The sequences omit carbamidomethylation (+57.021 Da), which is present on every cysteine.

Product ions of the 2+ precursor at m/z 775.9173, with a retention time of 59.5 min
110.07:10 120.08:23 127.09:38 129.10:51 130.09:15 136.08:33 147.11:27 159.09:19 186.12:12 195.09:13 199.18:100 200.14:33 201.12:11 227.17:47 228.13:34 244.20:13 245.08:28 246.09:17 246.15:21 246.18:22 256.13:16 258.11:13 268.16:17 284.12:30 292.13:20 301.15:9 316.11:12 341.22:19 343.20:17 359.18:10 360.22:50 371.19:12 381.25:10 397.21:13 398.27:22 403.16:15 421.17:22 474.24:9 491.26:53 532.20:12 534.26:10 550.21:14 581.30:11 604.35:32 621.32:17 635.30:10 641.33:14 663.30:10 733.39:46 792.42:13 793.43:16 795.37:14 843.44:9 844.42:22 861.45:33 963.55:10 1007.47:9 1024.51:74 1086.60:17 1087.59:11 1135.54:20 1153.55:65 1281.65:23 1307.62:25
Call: LLK[Carbamyl]EYQELMNVK
Certainty: 0.85
Close rivals: [Carbamyl]-LLKEYQELMNVK [0.05]
The doubt is over which residue is modified.
Modifications: carbamylation on K3
Chemical formula: C69H115N17O21S
Calculated mass: 1549.8174 Da
Mass error: +1.7 ppm
Precursor neutral mass: 1549.820 Da
Order not shown by the fragments: none
Identified fragments (top candidate): 199.18 a2, 1024.51 y8, 1153.55 y9, 491.26 y4, 129.10 y1-H2O, 360.22 y3, 227.17 b2, 733.39 y6, 861.45 y7, 136.08 Imm-Y, 604.35 y5, 147.11 y1, 1307.62 y10-NH3, 844.42 y7-NH3, 398.27 b3, 421.17 int EYQ, 246.18 y2, 292.13 int YQ, 1135.54 y9-H2O, 246.09 int MN, 343.20 y3-NH3, 403.16 int EYQ-H2O, 130.09 y1-NH3, 550.21 int EYQE, 258.11 int QE, 371.19 int QEL, 359.18 int LMN, 381.25 b3-NH3, 534.26 int YQEL, 843.44 y7-H2O, 474.24 b7(2+), 301.15 int K[Carbamyl]E

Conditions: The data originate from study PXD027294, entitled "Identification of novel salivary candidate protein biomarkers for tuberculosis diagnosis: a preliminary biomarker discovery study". Taxonomy: Homo sapiens. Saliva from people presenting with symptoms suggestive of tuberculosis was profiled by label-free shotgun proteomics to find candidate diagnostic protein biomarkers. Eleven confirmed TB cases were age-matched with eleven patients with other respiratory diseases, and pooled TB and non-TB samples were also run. Sample conditions: material: saliva. For digestion, trypsin was used. MS/MS on Q Exactive, fragmentation by HCD.